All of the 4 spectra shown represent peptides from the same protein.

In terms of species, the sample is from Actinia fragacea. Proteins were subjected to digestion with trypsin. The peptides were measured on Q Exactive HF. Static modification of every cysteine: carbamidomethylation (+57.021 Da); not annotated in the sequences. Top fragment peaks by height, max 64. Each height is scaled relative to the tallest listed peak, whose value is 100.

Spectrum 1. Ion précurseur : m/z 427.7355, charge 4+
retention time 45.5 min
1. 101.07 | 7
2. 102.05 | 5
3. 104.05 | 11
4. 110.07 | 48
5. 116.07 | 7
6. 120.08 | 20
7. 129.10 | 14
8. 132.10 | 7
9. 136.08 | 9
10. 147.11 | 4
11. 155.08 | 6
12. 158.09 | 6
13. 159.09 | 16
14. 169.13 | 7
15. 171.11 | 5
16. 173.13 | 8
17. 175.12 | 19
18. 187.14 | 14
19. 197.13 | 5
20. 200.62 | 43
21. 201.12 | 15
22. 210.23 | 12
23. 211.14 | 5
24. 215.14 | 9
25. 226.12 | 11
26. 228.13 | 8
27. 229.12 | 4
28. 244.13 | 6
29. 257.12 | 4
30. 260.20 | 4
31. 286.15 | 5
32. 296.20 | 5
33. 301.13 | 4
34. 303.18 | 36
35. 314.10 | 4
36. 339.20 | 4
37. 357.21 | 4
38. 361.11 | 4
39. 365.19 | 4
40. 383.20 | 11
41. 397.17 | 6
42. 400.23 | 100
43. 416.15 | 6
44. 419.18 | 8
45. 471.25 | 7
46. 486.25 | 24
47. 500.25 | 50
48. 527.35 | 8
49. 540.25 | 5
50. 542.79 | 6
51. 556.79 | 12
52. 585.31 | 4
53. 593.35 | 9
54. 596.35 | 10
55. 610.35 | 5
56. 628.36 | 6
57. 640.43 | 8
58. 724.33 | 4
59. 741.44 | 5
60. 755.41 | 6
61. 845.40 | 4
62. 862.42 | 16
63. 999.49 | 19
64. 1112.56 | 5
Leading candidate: DKLNIDYHIPVPGAR
Match probability: 98%
Peak annotations:
1. 101.07 | 7 [?]
2. 102.05 | 5 [?]
3. 104.05 | 11 [?]
4. 110.07 | 48 [imm H]
5. 116.07 | 7 [?]
6. 120.08 | 20 [?]
7. 129.10 | 14 [?]
8. 132.10 | 7 [?]
9. 136.08 | 9 [imm Y]
10. 147.11 | 4 [?]
11. 155.08 | 6 [PG internal]
12. 158.09 | 6 [y1-17]
13. 159.09 | 16 [?]
14. 169.13 | 7 [PV-28 internal]
15. 171.11 | 5 [?]
16. 173.13 | 8 [?]
17. 175.12 | 19 [y1]
18. 187.14 | 14 [?]
19. 197.13 | 5 [PV internal]
20. 200.62 | 43 [y4^2+]
21. 201.12 | 15 [ID-28 internal]
22. 210.23 | 12 [?]
23. 211.14 | 5 [IP internal]
24. 215.14 | 9 [?]
25. 226.12 | 11 [b2-18]
26. 228.13 | 8 [LN internal]
27. 229.12 | 4 [ID internal]
28. 244.13 | 6 [b2]
29. 257.12 | 4 [?]
30. 260.20 | 4 [?]
31. 286.15 | 5 [y3-17]
32. 296.20 | 5 [?]
33. 301.13 | 4 [YH internal]
34. 303.18 | 36 [y3]
35. 314.10 | 4 [?]
36. 339.20 | 4 [b3-18]
37. 357.21 | 4 [b3]
38. 361.11 | 4 [?]
39. 365.19 | 4 [?]
40. 383.20 | 11 [y4-17]
41. 397.17 | 6 [?]
42. 400.23 | 100 [y4]
43. 416.15 | 6 [DYH internal]
44. 419.18 | 8 [?]
45. 471.25 | 7 [b4]
46. 486.25 | 24 [?]
47. 500.25 | 50 [b8^2+]
48. 527.35 | 8 [?]
49. 540.25 | 5 [?]
50. 542.79 | 6 [?]
51. 556.79 | 12 [b9^2+]
52. 585.31 | 4 [?]
53. 593.35 | 9 [?]
54. 596.35 | 10 [y6]
55. 610.35 | 5 [?]
56. 628.36 | 6 [?]
57. 640.43 | 8 [?]
58. 724.33 | 4 [?]
59. 741.44 | 5 [?]
60. 755.41 | 6 [?]
61. 845.40 | 4 [b7-17]
62. 862.42 | 16 [b7]
63. 999.49 | 19 [b8]
64. 1112.56 | 5 [b9]

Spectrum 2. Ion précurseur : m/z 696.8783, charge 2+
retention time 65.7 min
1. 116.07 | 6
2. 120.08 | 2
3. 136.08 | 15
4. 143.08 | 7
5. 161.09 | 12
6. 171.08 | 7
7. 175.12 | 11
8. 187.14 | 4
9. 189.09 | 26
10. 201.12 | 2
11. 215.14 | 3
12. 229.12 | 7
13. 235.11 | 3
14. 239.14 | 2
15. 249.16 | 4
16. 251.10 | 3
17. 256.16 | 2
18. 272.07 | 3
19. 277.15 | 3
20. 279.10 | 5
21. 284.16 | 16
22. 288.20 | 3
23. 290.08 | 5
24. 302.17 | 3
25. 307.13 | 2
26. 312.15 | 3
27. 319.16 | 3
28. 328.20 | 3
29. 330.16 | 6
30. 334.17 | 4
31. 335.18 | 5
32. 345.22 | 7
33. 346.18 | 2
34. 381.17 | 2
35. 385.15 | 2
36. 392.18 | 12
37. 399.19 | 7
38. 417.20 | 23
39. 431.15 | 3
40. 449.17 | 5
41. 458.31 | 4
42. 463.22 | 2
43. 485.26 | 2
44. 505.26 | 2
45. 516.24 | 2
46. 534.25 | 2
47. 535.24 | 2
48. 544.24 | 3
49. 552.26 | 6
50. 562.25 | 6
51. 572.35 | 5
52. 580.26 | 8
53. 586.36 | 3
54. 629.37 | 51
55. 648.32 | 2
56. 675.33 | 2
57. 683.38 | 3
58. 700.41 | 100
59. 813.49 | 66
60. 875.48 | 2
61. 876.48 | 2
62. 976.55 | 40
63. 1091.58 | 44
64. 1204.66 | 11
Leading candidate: STLDYIAGNLGLR
Match probability: 99%
Peak annotations:
1. 116.07 | 6 [?]
2. 120.08 | 2 [?]
3. 136.08 | 15 [imm Y]
4. 143.08 | 7 [?]
5. 161.09 | 12 [a2]
6. 171.08 | 7 [b2-18]
7. 175.12 | 11 [y1]
8. 187.14 | 4 [TL-28 internal]
9. 189.09 | 26 [b2]
10. 201.12 | 2 [LD-28 internal]
11. 215.14 | 3 [TL internal]
12. 229.12 | 7 [LD internal]
13. 235.11 | 3 [?]
14. 239.14 | 2 [?]
15. 249.16 | 4 [YI-28 internal]
16. 251.10 | 3 [DY-28 internal]
17. 256.16 | 2 [?]
18. 272.07 | 3 [?]
19. 277.15 | 3 [YI internal]
20. 279.10 | 5 [DY internal]
21. 284.16 | 16 [b3-18]
22. 288.20 | 3 [y2]
23. 290.08 | 5 [?]
24. 302.17 | 3 [b3]
25. 307.13 | 2 [?]
26. 312.15 | 3 [TLD-18 internal]
27. 319.16 | 3 [?]
28. 328.20 | 3 [y3-17]
29. 330.16 | 6 [TLD internal]
30. 334.17 | 4 [?]
31. 335.18 | 5 [?]
32. 345.22 | 7 [y3]
33. 346.18 | 2 [?]
34. 381.17 | 2 [?]
35. 385.15 | 2 [?]
36. 392.18 | 12 [LDY internal]
37. 399.19 | 7 [b4-18]
38. 417.20 | 23 [b4]
39. 431.15 | 3 [?]
40. 449.17 | 5 [?]
41. 458.31 | 4 [y4]
42. 463.22 | 2 [DYIA internal]
43. 485.26 | 2 [?]
44. 505.26 | 2 [LDYI internal]
45. 516.24 | 2 [?]
46. 534.25 | 2 [?]
47. 535.24 | 2 [?]
48. 544.24 | 3 [?]
49. 552.26 | 6 [a5]
50. 562.25 | 6 [b5-18]
51. 572.35 | 5 [y5]
52. 580.26 | 8 [b5]
53. 586.36 | 3 [?]
54. 629.37 | 51 [y6]
55. 648.32 | 2 [?]
56. 675.33 | 2 [b6-18]
57. 683.38 | 3 [y7-17]
58. 700.41 | 100 [y7]
59. 813.49 | 66 [y8]
60. 875.48 | 2 [?]
61. 876.48 | 2 [?]
62. 976.55 | 40 [y9]
63. 1091.58 | 44 [y10]
64. 1204.66 | 11 [y11]

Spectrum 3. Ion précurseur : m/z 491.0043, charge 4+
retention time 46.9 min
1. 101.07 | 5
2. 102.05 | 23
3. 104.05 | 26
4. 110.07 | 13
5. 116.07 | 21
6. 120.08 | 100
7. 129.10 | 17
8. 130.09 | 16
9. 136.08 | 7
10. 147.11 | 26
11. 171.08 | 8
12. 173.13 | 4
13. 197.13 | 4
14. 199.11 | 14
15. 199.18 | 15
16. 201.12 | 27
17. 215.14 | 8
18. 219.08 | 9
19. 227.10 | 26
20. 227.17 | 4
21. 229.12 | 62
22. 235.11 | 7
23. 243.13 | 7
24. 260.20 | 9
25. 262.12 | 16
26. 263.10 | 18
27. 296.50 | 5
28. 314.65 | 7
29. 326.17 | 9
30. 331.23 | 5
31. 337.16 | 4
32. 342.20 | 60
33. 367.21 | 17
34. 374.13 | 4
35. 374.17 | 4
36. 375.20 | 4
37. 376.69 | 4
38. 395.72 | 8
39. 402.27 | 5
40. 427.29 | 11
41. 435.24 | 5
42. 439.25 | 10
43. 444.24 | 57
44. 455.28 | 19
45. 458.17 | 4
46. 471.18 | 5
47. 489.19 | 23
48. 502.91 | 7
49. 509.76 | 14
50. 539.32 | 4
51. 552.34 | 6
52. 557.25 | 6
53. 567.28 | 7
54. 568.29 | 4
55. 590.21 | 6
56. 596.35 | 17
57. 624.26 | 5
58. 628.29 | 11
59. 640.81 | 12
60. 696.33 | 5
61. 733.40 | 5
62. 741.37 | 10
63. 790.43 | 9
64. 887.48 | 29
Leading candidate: VEIIPEFDMPGHGHAAIK
Match probability: 99%
Peak annotations:
1. 101.07 | 5 [?]
2. 102.05 | 23 [imm E]
3. 104.05 | 26 [imm M]
4. 110.07 | 13 [imm H]
5. 116.07 | 21 [?]
6. 120.08 | 100 [imm F]
7. 129.10 | 17 [y1-18]
8. 130.09 | 16 [y1-17]
9. 136.08 | 7 [?]
10. 147.11 | 26 [y1]
11. 171.08 | 8 [?]
12. 173.13 | 4 [?]
13. 197.13 | 4 [?]
14. 199.11 | 14 [PE-28 internal]
15. 199.18 | 15 [II-28 internal]
16. 201.12 | 27 [a2]
17. 215.14 | 8 [EI-28 internal]
18. 219.08 | 9 [?]
19. 227.10 | 26 [PE internal]
20. 227.17 | 4 [II internal]
21. 229.12 | 62 [b2]
22. 235.11 | 7 [FD-28 internal]
23. 243.13 | 7 [EI internal]
24. 260.20 | 9 [y2]
25. 262.12 | 16 [?]
26. 263.10 | 18 [FD internal]
27. 296.50 | 5 [y9^3+]
28. 314.65 | 7 [?]
29. 326.17 | 9 [?]
30. 331.23 | 5 [y3]
31. 337.16 | 4 [GHAA internal]
32. 342.20 | 60 [b3]
33. 367.21 | 17 [y7^2+]
34. 374.13 | 4 [?]
35. 374.17 | 4 [PEF internal]
36. 375.20 | 4 [?]
37. 376.69 | 4 [?]
38. 395.72 | 8 [y8^2+]
39. 402.27 | 5 [y4]
40. 427.29 | 11 [a4]
41. 435.24 | 5 [?]
42. 439.25 | 10 [?]
43. 444.24 | 57 [y9^2+]
44. 455.28 | 19 [b4]
45. 458.17 | 4 [?]
46. 471.18 | 5 [?]
47. 489.19 | 23 [PEFD internal]
48. 502.91 | 7 [y14^3+]
49. 509.76 | 14 [y10^2+]
50. 539.32 | 4 [y5]
51. 552.34 | 6 [b5]
52. 557.25 | 6 [PGHGHA internal]
53. 567.28 | 7 [y11^2+]
54. 568.29 | 4 [?]
55. 590.21 | 6 [?]
56. 596.35 | 17 [y6]
57. 624.26 | 5 [?]
58. 628.29 | 11 [?]
59. 640.81 | 12 [y12^2+]
60. 696.33 | 5 [y13-18^2+]
61. 733.40 | 5 [y7]
62. 741.37 | 10 [?]
63. 790.43 | 9 [y8]
64. 887.48 | 29 [y9]

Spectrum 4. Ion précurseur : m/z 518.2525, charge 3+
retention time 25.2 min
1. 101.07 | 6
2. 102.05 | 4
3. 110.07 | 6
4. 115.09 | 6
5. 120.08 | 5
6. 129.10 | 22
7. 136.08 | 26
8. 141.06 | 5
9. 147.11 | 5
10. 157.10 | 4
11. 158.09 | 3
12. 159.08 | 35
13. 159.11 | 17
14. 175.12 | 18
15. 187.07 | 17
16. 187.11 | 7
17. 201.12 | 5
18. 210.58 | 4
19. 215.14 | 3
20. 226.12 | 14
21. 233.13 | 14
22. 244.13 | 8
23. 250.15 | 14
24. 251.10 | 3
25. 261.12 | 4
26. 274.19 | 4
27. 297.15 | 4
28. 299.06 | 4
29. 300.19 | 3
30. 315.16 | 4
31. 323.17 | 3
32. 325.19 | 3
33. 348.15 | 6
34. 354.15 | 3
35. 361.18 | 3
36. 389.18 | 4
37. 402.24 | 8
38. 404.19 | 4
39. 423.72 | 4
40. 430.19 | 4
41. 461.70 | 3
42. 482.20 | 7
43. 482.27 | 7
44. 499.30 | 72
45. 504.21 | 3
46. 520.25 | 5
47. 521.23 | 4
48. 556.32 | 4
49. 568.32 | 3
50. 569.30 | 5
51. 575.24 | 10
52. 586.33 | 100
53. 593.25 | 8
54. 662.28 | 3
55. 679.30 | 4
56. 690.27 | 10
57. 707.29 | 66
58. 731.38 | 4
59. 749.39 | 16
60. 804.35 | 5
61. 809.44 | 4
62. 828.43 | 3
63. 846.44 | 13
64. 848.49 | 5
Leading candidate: DADKYNPYSPQVR
Match probability: 99%
Peak annotations:
1. 101.07 | 6 [imm Q]
2. 102.05 | 4 [?]
3. 110.07 | 6 [?]
4. 115.09 | 6 [?]
5. 120.08 | 5 [?]
6. 129.10 | 22 [?]
7. 136.08 | 26 [imm Y]
8. 141.06 | 5 [?]
9. 147.11 | 5 [?]
10. 157.10 | 4 [?]
11. 158.09 | 3 [y1-17]
12. 159.08 | 35 [a2]
13. 159.11 | 17 [?]
14. 175.12 | 18 [y1]
15. 187.07 | 17 [b2]
16. 187.11 | 7 [?]
17. 201.12 | 5 [?]
18. 210.58 | 4 [?]
19. 215.14 | 3 [?]
20. 226.12 | 14 [PQ internal]
21. 233.13 | 14 [PY-28 internal]
22. 244.13 | 8 [DK internal]
23. 250.15 | 14 [y4^2+]
24. 251.10 | 3 [YS internal]
25. 261.12 | 4 [PY internal]
26. 274.19 | 4 [y2]
27. 297.15 | 4 [?]
28. 299.06 | 4 [?]
29. 300.19 | 3 [?]
30. 315.16 | 4 [ADK internal]
31. 323.17 | 3 [?]
32. 325.19 | 3 [PQV internal]
33. 348.15 | 6 [PYS internal]
34. 354.15 | 3 [b6^2+]
35. 361.18 | 3 [?]
36. 389.18 | 4 [?]
37. 402.24 | 8 [y3]
38. 404.19 | 4 [?]
39. 423.72 | 4 [y7^2+]
40. 430.19 | 4 [b4]
41. 461.70 | 3 [?]
42. 482.20 | 7 [?]
43. 482.27 | 7 [y4-17]
44. 499.30 | 72 [y4]
45. 504.21 | 3 [?]
46. 520.25 | 5 [?]
47. 521.23 | 4 [DKYN internal]
48. 556.32 | 4 [?]
49. 568.32 | 3 [y5-18]
50. 569.30 | 5 [y5-17]
51. 575.24 | 10 [b5-18]
52. 586.33 | 100 [y5]
53. 593.25 | 8 [b5]
54. 662.28 | 3 [?]
55. 679.30 | 4 [a6]
56. 690.27 | 10 [b6-17]
57. 707.29 | 66 [b6]
58. 731.38 | 4 [y6-18]
59. 749.39 | 16 [y6]
60. 804.35 | 5 [b7]
61. 809.44 | 4 [?]
62. 828.43 | 3 [y7-18]
63. 846.44 | 13 [y7]
64. 848.49 | 5 [?]

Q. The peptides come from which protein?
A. beta-N-acetylhexosaminidase (LOC116300351, A0A6P8IF06, Actinia tenebrosa).